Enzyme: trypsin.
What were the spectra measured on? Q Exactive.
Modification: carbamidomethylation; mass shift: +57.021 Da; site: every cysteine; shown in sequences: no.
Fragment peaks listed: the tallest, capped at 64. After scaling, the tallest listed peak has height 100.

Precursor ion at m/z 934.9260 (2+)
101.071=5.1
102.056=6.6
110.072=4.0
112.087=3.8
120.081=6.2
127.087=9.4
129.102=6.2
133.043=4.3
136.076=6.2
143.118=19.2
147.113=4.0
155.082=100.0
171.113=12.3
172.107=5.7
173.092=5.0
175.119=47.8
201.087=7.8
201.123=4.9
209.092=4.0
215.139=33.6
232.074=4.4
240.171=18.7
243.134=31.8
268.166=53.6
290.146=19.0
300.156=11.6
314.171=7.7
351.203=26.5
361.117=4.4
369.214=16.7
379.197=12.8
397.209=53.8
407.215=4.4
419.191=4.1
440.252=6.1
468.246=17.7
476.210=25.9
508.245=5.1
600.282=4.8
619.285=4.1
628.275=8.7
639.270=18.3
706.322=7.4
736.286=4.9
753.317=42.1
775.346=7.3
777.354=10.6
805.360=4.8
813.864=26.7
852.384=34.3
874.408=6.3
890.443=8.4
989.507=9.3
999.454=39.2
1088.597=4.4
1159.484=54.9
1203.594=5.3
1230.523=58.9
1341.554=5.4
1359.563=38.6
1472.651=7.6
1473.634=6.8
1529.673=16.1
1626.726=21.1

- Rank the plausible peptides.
  1. IEPGLEACFVNYGEDR, probability 99%

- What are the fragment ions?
  175.119 (y1); 290.146 (y2); 419.191 (y3); 476.210 (y4); 639.270 (y5); 753.317 (y6); 852.384 (y7); 999.454 (y8); 1159.484 (y9); 1230.523 (y10); 1359.563 (y11); 1472.651 (y12); 1529.673 (y13); 1626.726 (y14); 813.864 (y14++); 243.134 (b2); 397.209 (b4); 736.286 (y6-NH3); 1341.554 (y11-H2O); 379.197 (b4-H2O); 215.139 (a2); 369.214 (a4); 127.087 (internal PG-CO); 143.118 (internal GL-CO); 155.082 (internal PG); 171.113 (internal GL); 173.092 (internal EA-CO); 201.087 (internal EA); 232.074 (internal AC); 268.166 (internal PGL); 300.156 (internal GLE); 314.171 (internal LEA); 361.117 (internal EAC); 468.246 (internal PGLEA); 628.275 (internal PGLEAC); 102.056 (imm E); 112.087 (imm R-NH3); 120.081 (imm F); 133.043 (imm C(cam)); 136.076 (imm Y)
Likely interfering peptide: AGQM[+15.9949]DFDVVIASPDTMR, 2+, precursor 934.93. Ions: 619.285 (y5); 706.322 (y6); 777.354 (y7); 890.443 (y8); 989.507 (y9)